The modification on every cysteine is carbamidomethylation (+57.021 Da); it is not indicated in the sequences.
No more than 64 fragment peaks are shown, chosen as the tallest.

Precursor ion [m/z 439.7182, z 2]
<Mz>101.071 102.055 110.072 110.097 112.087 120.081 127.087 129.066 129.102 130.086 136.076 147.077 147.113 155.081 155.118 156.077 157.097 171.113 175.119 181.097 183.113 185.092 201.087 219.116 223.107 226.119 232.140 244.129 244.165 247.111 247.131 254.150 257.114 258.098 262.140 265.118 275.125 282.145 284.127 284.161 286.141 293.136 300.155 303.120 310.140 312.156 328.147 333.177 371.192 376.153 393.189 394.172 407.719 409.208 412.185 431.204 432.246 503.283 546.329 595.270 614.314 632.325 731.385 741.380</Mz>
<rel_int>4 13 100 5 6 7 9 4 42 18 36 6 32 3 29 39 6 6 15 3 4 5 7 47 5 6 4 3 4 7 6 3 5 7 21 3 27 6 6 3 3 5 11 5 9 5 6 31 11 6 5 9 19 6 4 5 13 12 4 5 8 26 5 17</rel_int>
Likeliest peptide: M[Oxidation]VEAVADK, probability 0.99
Modified residues: oxidation on M1
Formula: C36H63N9O14S
Calculated mass: 877.4215 Da
Precursor error: +0.4 ppm
Explained intensity: 44%
Bond coverage: 7 of 7
Observed mass: 877.422 Da
Stretches of unproven order: none
Annotated peaks:
147.113 y1 +K
262.140 y2 +D
333.177 y3 +A
432.246 y4 +V
503.283 y5 +A
632.325 y6 +E
731.385 y7 +V
247.111 b2 +M[Oxidation]V
376.153 b3 +E
129.102 y1-H2O
130.086 y1-NH3
244.129 y2-H2O
614.314 y6-H2O
183.113 b2-CH4SO
312.156 b3-CH4SO
219.116 a2
407.719 precursor-CH4SO++
431.204 precursor-NH3++
282.145 internal-VEA-H2O
286.141 internal-VAD
300.155 internal-VEA
371.192 internal-EAVA
102.055 immonium E

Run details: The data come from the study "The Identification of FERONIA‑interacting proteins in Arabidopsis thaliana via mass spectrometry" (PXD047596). Sample: Arabidopsis thaliana. The study aims to identify proteins that interact with the receptor-like kinase FERONIA in Arabidopsis thaliana. Proteins were immunoprecipitated from FER-GFP transgenic plants and compared with a GFP control pull-down by mass spectrometry. Enzyme used for proteolysis: trypsin. MS/MS on Q Exactive HF-X, fragmentation by HCD.